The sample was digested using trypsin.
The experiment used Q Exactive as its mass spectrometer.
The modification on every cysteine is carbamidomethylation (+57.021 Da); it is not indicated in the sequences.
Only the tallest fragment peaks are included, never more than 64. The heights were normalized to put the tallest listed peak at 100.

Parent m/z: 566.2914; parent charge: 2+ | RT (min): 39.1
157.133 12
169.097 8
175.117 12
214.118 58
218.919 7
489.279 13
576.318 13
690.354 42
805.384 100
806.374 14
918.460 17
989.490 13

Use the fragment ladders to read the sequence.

Precursor record: m/z 566.2914 | charge 2+ | neutral mass 1130.568 Da.

y series, read from the C-terminus, starting from water plus a proton (19.018):
y1 175.117: +156.099 = R
y(n) 489.279: +314.162 = a gap consistent with K + W
y(n) 576.318: +87.039 = S
y(n) 690.354: +114.036 = N
y(n) 805.384: +115.030 = D
y(n) 918.460: +113.076 = L/I
y(n) 989.490: +71.030 = A
From the final y ion to the full peptide (MH+): 142.09 = possibly A + A

So far the sequence reads [142.09]ALDNS[314.162]R, with masses in place of the unread parts. Each L may be isoleucine.

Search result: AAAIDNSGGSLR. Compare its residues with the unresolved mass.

142.09 Da is AA, whose residues add up to 142.074.
314.162 Da is GGSL, whose residues add up to 314.159.
Peptide mass: 1130.568 Da (calculated).

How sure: 99%
Peak labels: 175.117: y1, 214.118: b3, 489.279: y5, 576.318: y6, 690.354: y7, 805.384: y8, 918.460: y9, 989.490: y10